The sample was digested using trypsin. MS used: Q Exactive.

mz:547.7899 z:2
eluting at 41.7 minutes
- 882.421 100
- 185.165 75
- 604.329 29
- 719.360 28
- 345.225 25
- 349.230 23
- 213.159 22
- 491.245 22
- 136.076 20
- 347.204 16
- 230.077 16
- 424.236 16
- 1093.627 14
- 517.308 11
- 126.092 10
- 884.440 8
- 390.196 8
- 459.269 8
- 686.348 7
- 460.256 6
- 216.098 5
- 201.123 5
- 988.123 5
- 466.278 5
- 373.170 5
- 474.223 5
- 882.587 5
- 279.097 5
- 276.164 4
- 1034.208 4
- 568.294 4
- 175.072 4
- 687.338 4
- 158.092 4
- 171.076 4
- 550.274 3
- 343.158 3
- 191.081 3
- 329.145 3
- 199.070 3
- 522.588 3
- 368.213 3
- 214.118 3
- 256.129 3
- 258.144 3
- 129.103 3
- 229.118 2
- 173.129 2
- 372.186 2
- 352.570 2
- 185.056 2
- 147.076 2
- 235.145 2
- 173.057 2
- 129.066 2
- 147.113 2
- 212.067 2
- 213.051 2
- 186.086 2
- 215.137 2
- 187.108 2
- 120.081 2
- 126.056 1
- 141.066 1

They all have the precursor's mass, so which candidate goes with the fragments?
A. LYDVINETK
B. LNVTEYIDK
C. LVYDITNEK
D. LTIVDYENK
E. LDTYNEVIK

C fits best. b and y ion matches: 3 for A, 2 for B, 7 for C, 4 for D and 3 for E.

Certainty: near certain
What each peak is: y1 at 147.113, y3 at 390.196, y6 at 719.360, y7 at 882.421, b2 at 213.159, b4 at 491.245, b5 at 604.329, y1-H2O at 129.103, y2-H2O at 258.144, y3-H2O at 372.186, y3-NH3 at 373.170, y4-NH3 at 474.223, a2 at 185.165, int. DI-CO at 201.123, int. IT at 215.137, int. TN at 216.098, int. DI at 229.118, int. YD at 279.097, imm. Y at 136.076